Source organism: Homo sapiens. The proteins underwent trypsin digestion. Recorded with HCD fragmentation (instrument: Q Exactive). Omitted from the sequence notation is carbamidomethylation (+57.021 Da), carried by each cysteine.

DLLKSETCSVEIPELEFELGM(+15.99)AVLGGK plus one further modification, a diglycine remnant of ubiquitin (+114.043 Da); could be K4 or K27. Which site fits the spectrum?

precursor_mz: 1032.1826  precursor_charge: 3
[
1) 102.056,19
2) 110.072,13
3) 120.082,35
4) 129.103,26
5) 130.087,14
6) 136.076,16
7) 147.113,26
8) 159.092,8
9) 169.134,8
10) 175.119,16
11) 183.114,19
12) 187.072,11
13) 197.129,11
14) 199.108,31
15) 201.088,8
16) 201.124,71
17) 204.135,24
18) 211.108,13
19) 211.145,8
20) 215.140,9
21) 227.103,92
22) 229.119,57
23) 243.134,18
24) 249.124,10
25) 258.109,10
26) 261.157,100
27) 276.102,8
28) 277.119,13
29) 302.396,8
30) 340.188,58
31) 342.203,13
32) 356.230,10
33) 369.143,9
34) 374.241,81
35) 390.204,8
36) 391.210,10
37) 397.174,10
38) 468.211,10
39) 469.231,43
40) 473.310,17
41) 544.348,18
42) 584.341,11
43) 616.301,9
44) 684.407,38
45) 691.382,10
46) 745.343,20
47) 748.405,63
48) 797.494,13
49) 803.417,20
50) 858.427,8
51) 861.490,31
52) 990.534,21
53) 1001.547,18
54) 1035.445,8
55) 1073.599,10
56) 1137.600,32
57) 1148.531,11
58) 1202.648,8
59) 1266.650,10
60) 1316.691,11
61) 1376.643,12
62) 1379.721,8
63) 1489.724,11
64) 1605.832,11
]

K4 is the site: DLLK(+114.04)SETCSVEIPELEFELGM(+15.99)AVLGGK. Agreement with y4 at 374.241, y8 at 748.405 and y11 at 1137.600 is found for K4 but not for K27.

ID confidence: 99%
Interpreted peaks: 102.056 is E immonium, 120.082 is F immonium, 129.103 is y1-H2O, 130.087 is y1-NH3, 147.113 is y1, 199.108 is PE-CO internal, 201.124 is a2, 204.135 is y2, 211.108 is b2-H2O, 211.145 is IP internal, 215.140 is EI-CO internal, 227.103 is PE internal, 229.119 is b2, 243.134 is EI internal, 249.124 is EF-CO internal, 261.157 is y3, 276.102 is GM(+15.99)A internal, 277.119 is EF internal, 340.188 is EIP internal, 342.203 is b3, 356.230 is y4-H2O, 374.241 is y4, 390.204 is LEF internal, 469.231 is EIPE internal, 473.310 is y5, 544.348 is y6, 584.341 is b4, 616.301 is PELEF internal, 684.407 is y8-CH4SO, 691.382 is y7, 745.343 is PELEFE internal, 748.405 is y8, 797.494 is y9-CH4SO, 803.417 is y15²⁺, 861.490 is y9, 990.534 is y10, 1073.599 is y11-CH4SO, 1137.600 is y11, 1148.531 is b9, 1202.648 is y12-CH4SO, 1266.650 is y12, 1376.643 is b11, 1379.721 is y13, 1489.724 is b12, 1605.832 is y15